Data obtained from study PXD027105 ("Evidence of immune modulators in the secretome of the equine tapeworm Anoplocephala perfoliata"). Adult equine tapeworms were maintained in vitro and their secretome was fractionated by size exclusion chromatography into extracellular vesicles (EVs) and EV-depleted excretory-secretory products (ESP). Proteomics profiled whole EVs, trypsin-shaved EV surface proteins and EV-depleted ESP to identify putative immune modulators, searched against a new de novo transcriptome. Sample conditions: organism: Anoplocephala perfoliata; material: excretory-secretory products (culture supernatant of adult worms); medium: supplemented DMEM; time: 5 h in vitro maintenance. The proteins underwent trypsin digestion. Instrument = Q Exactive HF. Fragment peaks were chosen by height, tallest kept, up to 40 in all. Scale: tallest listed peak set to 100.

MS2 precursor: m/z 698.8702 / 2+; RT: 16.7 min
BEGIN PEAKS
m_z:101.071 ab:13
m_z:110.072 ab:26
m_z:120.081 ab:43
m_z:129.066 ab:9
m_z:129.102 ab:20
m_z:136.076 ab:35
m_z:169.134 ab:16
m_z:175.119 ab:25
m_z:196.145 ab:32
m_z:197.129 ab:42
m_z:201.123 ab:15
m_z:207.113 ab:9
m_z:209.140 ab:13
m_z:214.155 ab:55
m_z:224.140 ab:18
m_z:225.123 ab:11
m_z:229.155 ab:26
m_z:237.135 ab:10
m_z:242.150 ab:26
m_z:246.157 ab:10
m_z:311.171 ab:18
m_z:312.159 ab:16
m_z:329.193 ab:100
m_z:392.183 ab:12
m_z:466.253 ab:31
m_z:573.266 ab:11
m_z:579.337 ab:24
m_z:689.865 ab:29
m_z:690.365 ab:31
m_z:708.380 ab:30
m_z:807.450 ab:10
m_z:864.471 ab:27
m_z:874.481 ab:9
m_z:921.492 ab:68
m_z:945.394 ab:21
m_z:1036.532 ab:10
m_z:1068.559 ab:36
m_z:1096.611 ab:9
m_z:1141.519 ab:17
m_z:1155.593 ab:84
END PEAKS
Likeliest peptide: QLSFGGVELHPGR (99%)
Mods: none
Precursor mass error: -0.0 ppm
Bond coverage: 9 of 12
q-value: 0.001
Measured neutral mass: 1395.726 Da
Residues whose order the peaks leave open: Q1-L2, S3-F4, P11-G12
Assigned peaks: 101.071 (a1); 110.072 (imm(H)); 120.081 (imm(F)); 175.119 (y1); 201.123 (int. LS); 214.155 (a2); 224.140 (b2-H2O); 225.123 (b2-NH3); 242.150 (b2); 311.171 (b3-H2O); 312.159 (b3-NH3); 329.193 (y3); 466.253 (y4); 573.266 (b6-NH3); 579.337 (y5); 689.865 (p-H2O++); 690.365 (p-H2O++ M+1); 708.380 (y6); 807.450 (y7); 864.471 (y8); 921.492 (y9); 1155.593 (y11)